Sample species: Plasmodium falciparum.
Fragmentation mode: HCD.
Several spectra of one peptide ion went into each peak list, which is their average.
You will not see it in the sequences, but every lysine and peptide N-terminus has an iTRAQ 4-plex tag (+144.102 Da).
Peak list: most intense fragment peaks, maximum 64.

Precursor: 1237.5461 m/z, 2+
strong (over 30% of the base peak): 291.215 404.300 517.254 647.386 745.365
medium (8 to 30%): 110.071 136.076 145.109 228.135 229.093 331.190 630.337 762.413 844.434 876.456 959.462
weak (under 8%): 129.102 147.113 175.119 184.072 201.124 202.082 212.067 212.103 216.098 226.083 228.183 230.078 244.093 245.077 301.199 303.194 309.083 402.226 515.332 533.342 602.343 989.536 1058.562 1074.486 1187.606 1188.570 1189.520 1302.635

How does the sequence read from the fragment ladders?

The 2+ precursor ion, m/z 1237.5461, has neutral mass 2473.078 Da.

Here is the y series, read from the C-terminus and starting from water plus a proton (19.018):
y1 291.215: +272.197 = K(+144.10)
y2 404.300: +113.085 = L/I
y3 533.342: +129.042 = E
y4 647.386: +114.044 = N
y5 762.413: +115.027 = D
y6 876.456: +114.043 = N
y7 989.536: +113.080 = L/I
How far from the last y ion to MH+? 1484.55 = a gap of unknown composition

The b ions, taken from the N-terminus, build up from a proton (1.007):
b1 331.190: +330.183 = W with the terminal +144.10
b2 402.226: +71.036 = A
b3 517.254: +115.028 = D
b4 630.337: +113.083 = L/I
b5 745.365: +115.028 = D
b6 844.434: +99.069 = V
b7 959.462: +115.028 = D
b8 1074.486: +115.024 = D
b9 1189.520: +115.034 = D

Joining the ladders at b 1189.520 and y 989.536: 296.04 = a gap of unknown composition

What the steps support is WADLDVDDD(296.04 Da)LNDNELK; they leave the rest open. L is written for L/I.

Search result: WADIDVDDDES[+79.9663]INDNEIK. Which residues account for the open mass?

Gap 296.04 -> ES[+79.9663] (296.041)
Its calculated mass is 2473.078 Da, and the precursor gives 2473.078.

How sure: 0.99
Fragment assignments: {"tag ion": 145.109, "int. ND-CO": 202.082, "int. NE-CO": 216.098, "int. NE-H2O": 226.083, "int. IN": 228.135, "int. ND": 230.078, "int. NE": 244.093, "int. DE": 245.077, "y1": 291.215, "a1": 303.194, "b1": 331.190, "b2": 402.226, "y2": 404.300, "y3-H2O": 515.332, "b3": 517.254, "y3": 533.342, "a4": 602.343, "b4": 630.337, "y4": 647.386, "b5": 745.365, "y5": 762.413, "b6": 844.434, "y6": 876.456, "b7": 959.462, "y7": 989.536, "y8-H3PO4": 1058.562, "b8": 1074.486, "y9-H3PO4": 1187.606, "precursor-H3PO4²⁺": 1188.570, "b9": 1189.520, "y10-H3PO4": 1302.635}